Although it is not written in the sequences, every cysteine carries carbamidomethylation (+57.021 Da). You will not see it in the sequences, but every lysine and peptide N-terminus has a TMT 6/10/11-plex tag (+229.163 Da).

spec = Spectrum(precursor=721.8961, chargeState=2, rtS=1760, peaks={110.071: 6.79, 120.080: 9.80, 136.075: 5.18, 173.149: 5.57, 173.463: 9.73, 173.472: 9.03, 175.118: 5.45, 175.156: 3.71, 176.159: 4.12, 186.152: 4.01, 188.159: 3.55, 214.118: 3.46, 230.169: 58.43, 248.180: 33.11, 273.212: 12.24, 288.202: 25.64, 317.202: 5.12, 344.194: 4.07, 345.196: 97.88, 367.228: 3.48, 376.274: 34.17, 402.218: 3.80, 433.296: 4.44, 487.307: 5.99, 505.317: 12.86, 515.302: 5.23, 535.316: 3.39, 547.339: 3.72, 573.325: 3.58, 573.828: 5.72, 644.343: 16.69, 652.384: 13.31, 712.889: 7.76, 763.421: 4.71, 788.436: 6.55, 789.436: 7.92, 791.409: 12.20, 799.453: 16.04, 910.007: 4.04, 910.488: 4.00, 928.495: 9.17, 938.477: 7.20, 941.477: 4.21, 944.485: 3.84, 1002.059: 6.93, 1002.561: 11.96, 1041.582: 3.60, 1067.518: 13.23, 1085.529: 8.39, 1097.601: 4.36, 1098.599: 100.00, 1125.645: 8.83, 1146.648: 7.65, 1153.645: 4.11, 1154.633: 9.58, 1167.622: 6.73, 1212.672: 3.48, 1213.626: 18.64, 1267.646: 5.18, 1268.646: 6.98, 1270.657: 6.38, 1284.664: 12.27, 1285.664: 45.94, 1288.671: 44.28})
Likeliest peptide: N(+0.98)GLEFFEK - 99%
Mods: deamidation on N1; Share of listed intensity explained: 53%; Cleavages seen: 7 of 7; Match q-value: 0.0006; Organism: Chaetomium thermophilum; Neutral mass: 1441.778 Da; Stretches of unproven order: none
Annotated peaks:
- 120.080: imm F
- 230.169: cleaved tag
- 317.202: a1
- 345.196: b1
- 376.274: y1
- 402.218: b2
- 487.307: a3
- 505.317: y2
- 515.302: b3
- 644.343: b4
- 652.384: y3
- 712.889: p-H2O++
- 763.421: a5
- 791.409: b5
- 799.453: y4
- 910.488: y5-H2O
- 928.495: y5
- 938.477: b6
- 1041.582: y6
- 1067.518: b7
- 1098.599: y7

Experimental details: Source organism: Thermochaetoides thermophila. The sample: strain: CGMCC 3.17990; material: mycelium; medium: CCM medium; time: 3 days growth; temperature: 30, 50 and 55 °C mixed in one TMT set; fraction: 12. The digestion used trypsin. The instrument was Q Exactive Plus, and the fragmentation method was HCD.